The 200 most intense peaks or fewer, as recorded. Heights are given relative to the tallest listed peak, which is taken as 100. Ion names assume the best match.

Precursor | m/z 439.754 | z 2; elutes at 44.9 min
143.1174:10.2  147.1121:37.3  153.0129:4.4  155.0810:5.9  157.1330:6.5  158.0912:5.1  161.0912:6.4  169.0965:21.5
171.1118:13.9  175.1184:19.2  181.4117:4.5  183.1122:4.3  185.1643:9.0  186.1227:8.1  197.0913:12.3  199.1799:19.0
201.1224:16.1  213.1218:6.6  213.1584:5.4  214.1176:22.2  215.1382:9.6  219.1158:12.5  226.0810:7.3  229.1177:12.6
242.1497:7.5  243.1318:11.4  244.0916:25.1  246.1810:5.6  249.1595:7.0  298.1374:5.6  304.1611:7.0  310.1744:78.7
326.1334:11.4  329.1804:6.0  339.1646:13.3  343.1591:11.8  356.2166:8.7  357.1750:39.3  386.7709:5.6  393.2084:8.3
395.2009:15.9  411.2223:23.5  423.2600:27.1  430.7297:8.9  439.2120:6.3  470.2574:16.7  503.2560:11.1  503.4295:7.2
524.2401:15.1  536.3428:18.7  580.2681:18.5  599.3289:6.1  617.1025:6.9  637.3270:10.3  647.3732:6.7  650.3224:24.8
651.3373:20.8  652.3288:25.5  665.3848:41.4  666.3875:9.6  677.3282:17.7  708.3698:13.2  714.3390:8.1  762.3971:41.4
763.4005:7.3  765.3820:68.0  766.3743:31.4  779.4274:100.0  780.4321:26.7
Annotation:
| m/z | ion |
|---|---|
| 779.4274 | y6 |
| 310.1744 | y2 |
| 665.3848 | y5 |
| 762.3971 | y6-NH3 |
| 357.1750 | int. NEL |
| 147.1121 | y1 |
| 423.2600 | y3 |
| 780.4321 | y6 isotope |
| 214.1176 | b2 |
| 536.3428 | y4 |
| 470.2574 | int. NELI |
| 339.1646 | int. NEL-H2O |
| 197.0913 | b2-NH3 |
| 343.1591 | b3 |
| 326.1334 | b3-NH3 |
| 666.3875 | y5 isotope |
| 356.2166 | int. ELI |
| 186.1227 | a2 |
| 763.4005 | y6-NH3 isotope |
| 647.3732 | y5-H2O |
Suggested sequence: VNELIYK (prob. 99%)
Modified residues: none
Calculated mass: 877.4909 Da
Backbone bonds with an ion: 6 of 6
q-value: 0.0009
Source protein: Large ribosomal subunit protein uL30 (RPL7, P18124)
Taxon: Homo sapiens
Peptide ends: one end was not made by the enzyme
Residues the ladder does not order: none

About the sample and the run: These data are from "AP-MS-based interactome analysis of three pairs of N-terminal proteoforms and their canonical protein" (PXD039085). Sample species: Homo sapiens. The sample: strain: HEK293T; material: cells (anti-FLAG pull-down from lysate); treatment: bait PAIP1-FLAG canonical (full-length). Proteolysis was carried out with trypsin. For these measurements the instrument was Q Exactive HF and fragmentation was done by HCD.